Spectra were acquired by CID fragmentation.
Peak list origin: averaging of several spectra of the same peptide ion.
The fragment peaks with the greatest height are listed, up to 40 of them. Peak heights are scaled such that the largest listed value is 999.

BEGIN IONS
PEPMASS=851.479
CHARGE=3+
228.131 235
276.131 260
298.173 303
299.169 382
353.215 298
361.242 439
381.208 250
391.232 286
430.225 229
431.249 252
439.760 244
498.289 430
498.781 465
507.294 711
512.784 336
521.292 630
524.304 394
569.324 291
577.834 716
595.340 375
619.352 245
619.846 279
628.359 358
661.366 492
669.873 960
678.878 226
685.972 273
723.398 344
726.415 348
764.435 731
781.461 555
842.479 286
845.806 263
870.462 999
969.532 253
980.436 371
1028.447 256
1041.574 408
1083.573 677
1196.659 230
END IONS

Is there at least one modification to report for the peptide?
None to report.

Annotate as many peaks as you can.
228.131 -> int(LN), 276.131 -> int(FQ), 298.173 -> y5^2, 299.169 -> b3, 361.242 -> y3, 381.208 -> b4-17, 391.232 -> b7^2, 430.225 -> int(TTLN), 431.249 -> b8-17^2, 439.760 -> b8^2, 521.292 -> b9^2, 524.304 -> y4, 569.324 -> b10-17^2, 577.834 -> b10^2, 595.340 -> y5, 619.352 -> b11-18^2, 619.846 -> b11-17^2, 628.359 -> b11^2, 669.873 -> b12-18^2, 678.878 -> b12^2, 723.398 -> y6, 726.415 -> b13-18^2, 764.435 -> b7-17, 781.461 -> b7, 870.462 -> y7, 969.532 -> y8, 1041.574 -> b9, 1083.573 -> y9, 1196.659 -> y10

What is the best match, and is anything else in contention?
QGLVLRNPYITTLNVFQAYTLK (confident, 99%)

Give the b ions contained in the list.
b3, b7, b8, b9, b10, b11 and b12.